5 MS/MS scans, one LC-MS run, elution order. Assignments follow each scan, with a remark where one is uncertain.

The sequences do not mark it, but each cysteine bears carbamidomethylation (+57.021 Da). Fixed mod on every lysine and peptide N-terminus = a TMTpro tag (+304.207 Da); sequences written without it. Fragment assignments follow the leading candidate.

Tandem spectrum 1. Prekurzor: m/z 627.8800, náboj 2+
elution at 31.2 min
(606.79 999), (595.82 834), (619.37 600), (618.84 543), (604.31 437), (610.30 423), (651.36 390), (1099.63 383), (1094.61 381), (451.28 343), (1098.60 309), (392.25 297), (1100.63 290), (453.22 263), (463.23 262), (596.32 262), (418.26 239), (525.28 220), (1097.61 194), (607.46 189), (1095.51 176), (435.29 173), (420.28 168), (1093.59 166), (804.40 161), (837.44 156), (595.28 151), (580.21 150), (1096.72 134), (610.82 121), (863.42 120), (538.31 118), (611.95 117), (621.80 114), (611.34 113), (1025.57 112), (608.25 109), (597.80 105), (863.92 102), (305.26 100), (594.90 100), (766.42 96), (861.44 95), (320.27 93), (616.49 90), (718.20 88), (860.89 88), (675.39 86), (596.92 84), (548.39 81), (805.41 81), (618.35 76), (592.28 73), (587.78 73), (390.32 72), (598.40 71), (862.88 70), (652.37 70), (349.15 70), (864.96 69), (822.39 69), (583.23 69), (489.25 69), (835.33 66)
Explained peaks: no ion series assigned
Peptide call: unassigned

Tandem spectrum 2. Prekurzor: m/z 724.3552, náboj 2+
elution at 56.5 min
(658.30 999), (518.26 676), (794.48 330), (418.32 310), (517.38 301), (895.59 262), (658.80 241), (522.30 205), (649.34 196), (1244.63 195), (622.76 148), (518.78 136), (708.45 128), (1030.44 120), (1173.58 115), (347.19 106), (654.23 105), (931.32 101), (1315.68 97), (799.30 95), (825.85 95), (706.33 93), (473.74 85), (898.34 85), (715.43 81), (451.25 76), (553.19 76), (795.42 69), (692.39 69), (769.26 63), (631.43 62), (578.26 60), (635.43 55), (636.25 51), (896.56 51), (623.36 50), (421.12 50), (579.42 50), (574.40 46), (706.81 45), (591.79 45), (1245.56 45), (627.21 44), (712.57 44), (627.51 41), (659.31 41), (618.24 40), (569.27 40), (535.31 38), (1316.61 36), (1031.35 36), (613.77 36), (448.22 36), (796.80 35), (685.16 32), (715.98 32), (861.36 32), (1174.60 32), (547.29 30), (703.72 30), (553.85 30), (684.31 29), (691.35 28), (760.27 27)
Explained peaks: no ion series assigned
Peptide call: no reliable match

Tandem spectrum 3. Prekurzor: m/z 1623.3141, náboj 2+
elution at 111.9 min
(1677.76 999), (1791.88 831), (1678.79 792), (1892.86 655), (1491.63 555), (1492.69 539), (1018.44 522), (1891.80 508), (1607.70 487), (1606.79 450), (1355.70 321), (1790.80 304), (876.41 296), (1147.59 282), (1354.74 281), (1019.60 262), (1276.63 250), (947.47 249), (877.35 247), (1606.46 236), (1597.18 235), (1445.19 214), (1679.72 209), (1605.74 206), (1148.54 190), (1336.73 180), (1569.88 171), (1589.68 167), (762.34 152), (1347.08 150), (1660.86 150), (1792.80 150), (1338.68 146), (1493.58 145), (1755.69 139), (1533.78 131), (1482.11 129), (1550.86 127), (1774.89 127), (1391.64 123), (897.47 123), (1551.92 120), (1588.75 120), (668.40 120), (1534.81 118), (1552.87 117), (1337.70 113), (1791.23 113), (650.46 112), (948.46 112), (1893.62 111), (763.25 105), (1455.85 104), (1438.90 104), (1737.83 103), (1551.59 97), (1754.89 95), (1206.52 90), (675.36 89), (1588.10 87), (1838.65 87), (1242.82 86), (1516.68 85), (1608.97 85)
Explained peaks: no ion series assigned
Peptide call: no peptide assigned

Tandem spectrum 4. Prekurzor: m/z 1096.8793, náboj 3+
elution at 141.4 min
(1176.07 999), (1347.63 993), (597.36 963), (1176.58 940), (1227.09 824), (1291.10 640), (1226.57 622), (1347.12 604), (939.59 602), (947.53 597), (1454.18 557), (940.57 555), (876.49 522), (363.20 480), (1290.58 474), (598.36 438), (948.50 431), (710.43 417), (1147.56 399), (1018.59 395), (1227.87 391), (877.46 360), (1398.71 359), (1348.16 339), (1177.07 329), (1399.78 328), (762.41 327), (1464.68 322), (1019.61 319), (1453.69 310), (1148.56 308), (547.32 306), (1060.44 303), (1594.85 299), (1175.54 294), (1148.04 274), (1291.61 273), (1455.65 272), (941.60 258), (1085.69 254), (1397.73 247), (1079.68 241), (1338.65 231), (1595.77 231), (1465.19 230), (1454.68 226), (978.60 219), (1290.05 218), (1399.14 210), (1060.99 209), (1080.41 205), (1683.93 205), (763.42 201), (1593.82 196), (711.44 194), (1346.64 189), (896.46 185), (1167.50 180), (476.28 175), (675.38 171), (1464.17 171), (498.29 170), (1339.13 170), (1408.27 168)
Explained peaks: no ion series assigned
Peptide call: unknown

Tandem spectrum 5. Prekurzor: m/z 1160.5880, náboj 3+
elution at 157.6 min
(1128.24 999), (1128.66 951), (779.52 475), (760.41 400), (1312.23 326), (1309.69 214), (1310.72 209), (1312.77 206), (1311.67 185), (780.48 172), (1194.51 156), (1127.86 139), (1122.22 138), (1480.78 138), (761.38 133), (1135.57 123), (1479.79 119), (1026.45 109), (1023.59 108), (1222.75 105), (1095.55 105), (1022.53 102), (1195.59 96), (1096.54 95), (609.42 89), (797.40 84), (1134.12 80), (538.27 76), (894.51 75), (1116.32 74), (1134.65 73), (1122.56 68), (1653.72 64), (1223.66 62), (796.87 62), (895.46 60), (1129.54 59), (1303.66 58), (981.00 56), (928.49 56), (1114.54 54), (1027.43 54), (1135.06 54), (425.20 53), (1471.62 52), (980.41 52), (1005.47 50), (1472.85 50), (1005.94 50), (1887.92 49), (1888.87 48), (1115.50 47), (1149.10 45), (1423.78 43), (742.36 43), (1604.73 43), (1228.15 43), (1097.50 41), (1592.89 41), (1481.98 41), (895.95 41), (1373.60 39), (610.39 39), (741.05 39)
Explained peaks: no ion series assigned
Peptide call: unassigned

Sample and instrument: Organism of origin: Homo sapiens. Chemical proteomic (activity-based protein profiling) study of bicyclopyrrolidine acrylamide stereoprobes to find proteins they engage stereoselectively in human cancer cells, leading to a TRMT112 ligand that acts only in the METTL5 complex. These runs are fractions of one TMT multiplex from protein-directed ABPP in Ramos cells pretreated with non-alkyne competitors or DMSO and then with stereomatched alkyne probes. The sample: strain: Ramos; material: cells; extract: streptavidin enrichment of probe-labelled proteins (protein-directed ABPP); method: TMT multiplex, MS3, Orbitrap; multiplexed conditions: DMSO or competitors FWG-1A, FWG-1B, FWG-2A, FWG-2B (50 µM, 3 h) followed by alkyne probes FWG-3A, FWG-3B, FWG-4A, FWG-4B (10 µM, 1 h); fraction: 06. The digestion used trypsin. Peptide fragmentation: CID. Fragment tolerance: 0.5 m/z.